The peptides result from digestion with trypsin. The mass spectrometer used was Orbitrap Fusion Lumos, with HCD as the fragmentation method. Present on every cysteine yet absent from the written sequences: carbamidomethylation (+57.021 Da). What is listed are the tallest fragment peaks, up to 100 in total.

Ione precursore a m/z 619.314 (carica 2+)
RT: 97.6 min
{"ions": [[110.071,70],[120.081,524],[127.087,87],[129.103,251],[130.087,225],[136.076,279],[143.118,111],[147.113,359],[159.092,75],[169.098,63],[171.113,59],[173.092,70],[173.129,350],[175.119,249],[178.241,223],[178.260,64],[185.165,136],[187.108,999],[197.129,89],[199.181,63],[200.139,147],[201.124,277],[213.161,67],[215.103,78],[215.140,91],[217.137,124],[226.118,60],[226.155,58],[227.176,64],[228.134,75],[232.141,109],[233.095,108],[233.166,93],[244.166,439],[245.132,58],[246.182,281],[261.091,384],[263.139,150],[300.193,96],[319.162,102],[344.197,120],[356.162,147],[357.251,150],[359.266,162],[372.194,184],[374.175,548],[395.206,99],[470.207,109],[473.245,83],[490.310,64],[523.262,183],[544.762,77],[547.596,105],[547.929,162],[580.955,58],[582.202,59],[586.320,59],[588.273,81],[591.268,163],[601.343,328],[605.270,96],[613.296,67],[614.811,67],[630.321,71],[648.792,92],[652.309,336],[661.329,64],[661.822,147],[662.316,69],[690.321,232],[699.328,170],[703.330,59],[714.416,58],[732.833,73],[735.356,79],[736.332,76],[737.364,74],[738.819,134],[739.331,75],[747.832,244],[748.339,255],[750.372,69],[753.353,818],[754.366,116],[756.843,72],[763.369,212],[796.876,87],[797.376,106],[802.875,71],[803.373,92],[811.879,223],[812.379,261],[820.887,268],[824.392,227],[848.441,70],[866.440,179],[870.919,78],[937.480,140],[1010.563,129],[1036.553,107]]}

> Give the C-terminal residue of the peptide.
Arginine, written R.

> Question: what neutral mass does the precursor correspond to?
1236.613 Da, found by subtracting 1.00728 from the m/z and multiplying the difference by 2.

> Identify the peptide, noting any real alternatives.
* (-17.03)-QLFLTEQGYR (near certain)

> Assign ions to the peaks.
m/z 175.119: y1+ +R
m/z 395.206: y3+ +GY
m/z 523.262: y4+ +Q
m/z 652.309: y5+ +E
m/z 753.353: y6+ +T
m/z 866.440: y7+ +L
m/z 372.194: b3+ +(-17.03)-QLF
m/z 586.320: b5+ +LT
m/z 735.356: y6-H2O+
m/z 736.332: y6-NH3+
m/z 848.441: y7-H2O+
m/z 197.129: a2+
m/z 344.197: a3+
m/z 120.081: immonium F
m/z 136.076: immonium Y

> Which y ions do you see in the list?
y1, y3, y4, y5, y6 and y7.

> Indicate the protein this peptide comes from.
DNA 3'-5' helicase (Moth_1918, Q2RH71), residues 540 to 549; it is shared, with other genes numbering 2.

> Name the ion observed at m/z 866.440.
m/z: 866.440 | Ion: y7+ | Description: the last 7 residues (LTEQGYR), charge 1+